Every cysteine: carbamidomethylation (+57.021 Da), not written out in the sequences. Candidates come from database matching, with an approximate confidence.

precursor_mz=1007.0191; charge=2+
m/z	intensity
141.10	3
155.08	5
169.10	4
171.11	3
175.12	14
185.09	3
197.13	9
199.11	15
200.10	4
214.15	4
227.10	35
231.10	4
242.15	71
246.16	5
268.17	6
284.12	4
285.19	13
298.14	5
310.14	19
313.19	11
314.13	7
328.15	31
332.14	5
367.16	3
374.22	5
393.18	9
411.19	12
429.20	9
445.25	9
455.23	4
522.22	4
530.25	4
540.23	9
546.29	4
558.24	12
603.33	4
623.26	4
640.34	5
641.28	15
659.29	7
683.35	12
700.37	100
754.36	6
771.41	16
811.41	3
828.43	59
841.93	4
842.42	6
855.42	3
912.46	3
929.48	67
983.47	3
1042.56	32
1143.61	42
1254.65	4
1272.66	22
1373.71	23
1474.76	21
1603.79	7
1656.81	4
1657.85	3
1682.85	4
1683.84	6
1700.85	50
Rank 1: AGLAPETTETLTGAPGTAQAR, probability 0.99
Modified residues: none
Chemical formula: C84H141N25O32
Calculated mass: 2012.0174 Da
Precursor mass error: +3.1 ppm
Share of listed intensity explained: 88%
Protein match: Proline rich transmembrane protein 2 (PRRT2, A0ABI7ZEH9)
Organism: Felis catus
Measured neutral mass: 2012.024 Da
Stretches of unproven order: A1-L3, G16-T17
Interpreted peaks: y1 at 175.12; y2 at 246.16; y3 at 374.22; y4 at 445.25; y6 at 603.33; y7 at 700.37; y8 at 771.41; y9 at 828.43; y10 at 929.48; y11 at 1042.56; y12 at 1143.61; y13 at 1272.66; y14 at 1373.71; y15 at 1474.76; y16 at 1603.79; y17 at 1700.85; b3 at 242.15; b4 at 313.19; y7-NH3 at 683.35; y9-NH3 at 811.41; y10-NH3 at 912.46; y13-H2O at 1254.65; y17-H2O at 1682.85; y17-NH3 at 1683.84; y17-H2O^2 at 841.93; a3 at 214.15; a4 at 285.19; int AP-CO at 141.10; int PG at 155.08; int AP at 169.10; int GL at 171.11; int PE-CO at 199.11; int AQ at 200.10; int PE at 227.10; int ET at 231.10; int APE at 298.14; int PET-H2O at 310.14; int ETT-H2O at 314.13; int PET at 328.15; int ETT at 332.14; int PETT at 429.20; int PGTAQ at 455.23; int PETTE at 558.24; int PETTET at 659.29; y17-H2O^2 13C at 842.42

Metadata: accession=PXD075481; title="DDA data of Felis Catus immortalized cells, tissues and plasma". The sample material stems from Felis catus. Resource study building a PeptideAtlas of the domestic cat proteome from immortalized feline cell lines, several tissues and serum using DDA proteomics. Tissues come from a single healthy cat, acquired as technical replicate runs; the aim is identification coverage, not comparison between groups. Sample conditions: material: brain tissue; health: healthy. enzyme=trypsin. Precursors were fragmented using HCD; instrument: Q Exactive HF.